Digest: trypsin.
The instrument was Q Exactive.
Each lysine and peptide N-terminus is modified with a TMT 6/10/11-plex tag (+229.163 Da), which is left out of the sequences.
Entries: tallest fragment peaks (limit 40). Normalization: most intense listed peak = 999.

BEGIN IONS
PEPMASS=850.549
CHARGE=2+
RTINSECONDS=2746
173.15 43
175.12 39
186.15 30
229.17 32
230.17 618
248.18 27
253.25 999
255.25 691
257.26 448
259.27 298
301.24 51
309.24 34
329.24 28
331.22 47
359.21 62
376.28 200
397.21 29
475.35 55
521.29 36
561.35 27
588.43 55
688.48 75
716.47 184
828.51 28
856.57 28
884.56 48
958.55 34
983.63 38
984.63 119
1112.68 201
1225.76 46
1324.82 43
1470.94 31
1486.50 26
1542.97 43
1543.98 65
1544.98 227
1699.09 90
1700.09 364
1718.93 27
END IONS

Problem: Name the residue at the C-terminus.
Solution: K, that is, lysine.

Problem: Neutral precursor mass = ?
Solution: 1699.083 Da; that is (m/z − 1.00728) times 2.

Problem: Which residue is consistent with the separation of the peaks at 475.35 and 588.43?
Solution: The distance between the peaks is 113.08, which fits the residue mass of leucine or isoleucine (L/I), 113.08.

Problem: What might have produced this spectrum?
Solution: EKPAVELVK [99%]

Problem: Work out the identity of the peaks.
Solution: 230.17 is whole tag; 1700.09 is prec; 1112.68 is b6; 376.28 is y1; 716.47 is b2; 984.63 is y7; 688.48 is a2; 359.21 is b1; 588.43 is y3; 475.35 is y2; 884.56 is b4; 331.22 is a1; 1225.76 is b7; 1324.82 is b8; 983.63 is b5; 397.21 is int PAVE; 856.57 is a4

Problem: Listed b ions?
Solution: b1, b2, b4, b5, b6, b7 and b8.